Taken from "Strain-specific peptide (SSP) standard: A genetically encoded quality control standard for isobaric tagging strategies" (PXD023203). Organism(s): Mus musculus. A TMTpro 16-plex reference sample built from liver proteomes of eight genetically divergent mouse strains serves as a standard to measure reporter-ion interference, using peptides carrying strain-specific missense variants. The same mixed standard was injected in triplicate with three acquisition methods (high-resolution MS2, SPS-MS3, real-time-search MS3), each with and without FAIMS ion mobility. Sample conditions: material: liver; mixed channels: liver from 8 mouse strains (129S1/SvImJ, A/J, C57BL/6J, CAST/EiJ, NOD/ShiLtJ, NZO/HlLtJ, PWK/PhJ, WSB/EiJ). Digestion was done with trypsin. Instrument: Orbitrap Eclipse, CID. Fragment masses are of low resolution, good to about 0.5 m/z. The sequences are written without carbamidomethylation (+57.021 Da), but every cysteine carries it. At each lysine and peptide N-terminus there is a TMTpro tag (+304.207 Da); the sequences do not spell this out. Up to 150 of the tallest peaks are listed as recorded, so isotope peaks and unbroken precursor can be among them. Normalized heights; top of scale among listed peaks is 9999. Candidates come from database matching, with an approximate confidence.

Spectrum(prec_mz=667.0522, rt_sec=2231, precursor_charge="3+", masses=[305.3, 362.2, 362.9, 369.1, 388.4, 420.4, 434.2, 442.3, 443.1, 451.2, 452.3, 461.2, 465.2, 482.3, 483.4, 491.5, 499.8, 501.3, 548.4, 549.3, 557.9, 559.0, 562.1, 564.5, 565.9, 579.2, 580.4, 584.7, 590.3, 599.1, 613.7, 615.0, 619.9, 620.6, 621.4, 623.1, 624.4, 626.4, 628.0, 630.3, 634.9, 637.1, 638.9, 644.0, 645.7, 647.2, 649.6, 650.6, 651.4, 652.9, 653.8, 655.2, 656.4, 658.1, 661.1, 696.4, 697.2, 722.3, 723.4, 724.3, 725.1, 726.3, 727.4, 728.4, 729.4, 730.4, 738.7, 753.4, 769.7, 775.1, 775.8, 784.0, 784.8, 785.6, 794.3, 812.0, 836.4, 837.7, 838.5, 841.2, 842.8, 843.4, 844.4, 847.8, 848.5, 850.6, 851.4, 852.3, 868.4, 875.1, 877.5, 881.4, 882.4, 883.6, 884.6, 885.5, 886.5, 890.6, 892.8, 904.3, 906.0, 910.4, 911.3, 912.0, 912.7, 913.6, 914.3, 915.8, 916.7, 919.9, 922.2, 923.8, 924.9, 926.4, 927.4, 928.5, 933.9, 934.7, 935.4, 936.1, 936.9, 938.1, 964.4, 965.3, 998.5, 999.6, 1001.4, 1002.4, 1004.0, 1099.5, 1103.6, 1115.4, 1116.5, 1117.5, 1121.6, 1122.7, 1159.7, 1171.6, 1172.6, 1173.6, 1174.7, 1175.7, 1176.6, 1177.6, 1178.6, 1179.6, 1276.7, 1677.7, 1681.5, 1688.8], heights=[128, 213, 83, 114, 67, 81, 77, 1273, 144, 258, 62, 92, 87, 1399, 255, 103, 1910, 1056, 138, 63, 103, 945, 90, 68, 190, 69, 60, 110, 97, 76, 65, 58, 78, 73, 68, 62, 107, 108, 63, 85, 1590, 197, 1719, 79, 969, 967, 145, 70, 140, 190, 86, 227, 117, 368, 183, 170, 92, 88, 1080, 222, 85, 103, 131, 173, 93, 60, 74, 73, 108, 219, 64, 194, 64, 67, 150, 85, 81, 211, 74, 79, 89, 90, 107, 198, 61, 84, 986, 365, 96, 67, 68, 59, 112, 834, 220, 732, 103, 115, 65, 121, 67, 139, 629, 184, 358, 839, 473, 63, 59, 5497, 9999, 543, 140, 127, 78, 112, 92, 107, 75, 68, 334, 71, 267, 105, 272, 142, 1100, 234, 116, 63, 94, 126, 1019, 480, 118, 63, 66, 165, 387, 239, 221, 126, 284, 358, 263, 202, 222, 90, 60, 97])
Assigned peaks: b3 2+ = 362.2, y2 2+ = 442.3, y1 = 451.2, y1 isotope = 452.3, y3 2+ = 499.8, b5 2+ = 501.3, b6 2+ = 559.0, y5 2+ = 638.9, b3 = 723.4, b3 isotope = 724.3, b7 2+ = 775.1, y2 = 883.6, y2 isotope = 884.6, y3 = 998.5, y3 isotope = 999.6, b5 = 1001.4, b5 isotope = 1002.4, b6 = 1116.5, b6 isotope = 1117.5, y5 = 1276.7
First choice: RFDYDDKK
Confidence: high, 99%
Modifications: only the fixed ones; Calculated mass: 1998.1356 Da; Bonds covered: 4 of 7; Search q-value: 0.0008; From protein: Cytochrome P450 2E1 (Cyp2e1, Q05421); Protein positions: 188-195; Neutral mass: 1998.135 Da; Order taken from the database: R1-D3, Y4-D5